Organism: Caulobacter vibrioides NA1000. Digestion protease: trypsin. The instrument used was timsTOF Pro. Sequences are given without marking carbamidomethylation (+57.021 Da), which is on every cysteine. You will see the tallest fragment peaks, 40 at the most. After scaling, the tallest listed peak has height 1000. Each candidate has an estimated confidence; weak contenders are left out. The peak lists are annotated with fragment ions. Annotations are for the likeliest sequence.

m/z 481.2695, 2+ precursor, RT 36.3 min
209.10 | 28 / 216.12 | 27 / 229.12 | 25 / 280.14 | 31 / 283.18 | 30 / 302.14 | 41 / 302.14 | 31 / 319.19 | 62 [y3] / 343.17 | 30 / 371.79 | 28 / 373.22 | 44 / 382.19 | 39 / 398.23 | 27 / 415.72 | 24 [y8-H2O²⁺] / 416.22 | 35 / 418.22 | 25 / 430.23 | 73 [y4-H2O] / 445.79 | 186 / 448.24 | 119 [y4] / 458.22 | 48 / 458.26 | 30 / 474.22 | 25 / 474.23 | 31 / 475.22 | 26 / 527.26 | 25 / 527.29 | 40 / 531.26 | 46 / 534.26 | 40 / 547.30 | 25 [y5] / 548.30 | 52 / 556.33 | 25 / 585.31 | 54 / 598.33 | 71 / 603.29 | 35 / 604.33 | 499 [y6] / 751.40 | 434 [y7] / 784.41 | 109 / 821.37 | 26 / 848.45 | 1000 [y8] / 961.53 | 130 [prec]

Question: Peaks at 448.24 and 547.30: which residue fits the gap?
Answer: The peaks are 99.06 apart, matching valine (V) with residue mass 99.07.

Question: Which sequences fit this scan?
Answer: IPFGVETAK
Match confidence: almost certain, 99%

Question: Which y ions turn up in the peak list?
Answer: y3, y4, y5, y6, y7 and y8.

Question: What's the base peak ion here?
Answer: Ion: y8. m/z: 848.45. Corresponds to the last 8 residues (PFGVETAK), charge 1+.

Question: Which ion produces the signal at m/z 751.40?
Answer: The peak at m/z 751.40 is y7: the last 7 residues (FGVETAK), charge 1+.

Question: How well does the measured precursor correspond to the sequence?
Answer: -3.7 ppm, based on a calculated m/z of 481.2713.